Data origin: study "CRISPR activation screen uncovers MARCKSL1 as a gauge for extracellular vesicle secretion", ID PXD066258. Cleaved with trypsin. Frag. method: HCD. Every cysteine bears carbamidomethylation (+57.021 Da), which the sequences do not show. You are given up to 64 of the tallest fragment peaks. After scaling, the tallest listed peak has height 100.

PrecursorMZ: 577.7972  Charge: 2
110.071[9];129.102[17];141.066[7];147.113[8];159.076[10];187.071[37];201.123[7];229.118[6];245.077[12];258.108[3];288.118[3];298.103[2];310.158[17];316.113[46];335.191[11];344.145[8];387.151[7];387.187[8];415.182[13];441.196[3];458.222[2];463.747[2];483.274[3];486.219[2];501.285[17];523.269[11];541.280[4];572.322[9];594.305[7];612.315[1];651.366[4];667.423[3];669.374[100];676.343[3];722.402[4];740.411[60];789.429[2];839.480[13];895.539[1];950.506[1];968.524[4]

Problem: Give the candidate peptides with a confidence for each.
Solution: ADEVAPAK(bio)K
Probability: 0.90

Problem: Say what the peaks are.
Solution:
m/z 147.113: y1
m/z 501.285: y2
m/z 572.322: y3
m/z 669.374: y4
m/z 335.191: y4++
m/z 740.411: y5
m/z 839.480: y6
m/z 968.524: y7
m/z 187.071: b2
m/z 316.113: b3
m/z 415.182: b4
m/z 486.219: b5
m/z 129.102: y1-H2O
m/z 483.274: y2-H2O
m/z 651.366: y4-H2O
m/z 950.506: y7-H2O
m/z 298.103: b3-H2O
m/z 159.076: a2
m/z 288.118: a3
m/z 387.187: a4
m/z 458.222: a5
m/z 201.123: int EV-CO
m/z 229.118: int EV
m/z 245.077: int DE
m/z 344.145: int DEV
m/z 523.269: int PAK(bio)
m/z 594.305: int APAK(bio)

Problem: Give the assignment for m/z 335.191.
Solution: m/z 335.191 is identified as y4++, representing the last 4 residues (PAKK), charge 2+.

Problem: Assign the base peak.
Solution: Ion y4 is the peak at m/z 669.374: the last 4 residues (PAKK), charge 1+.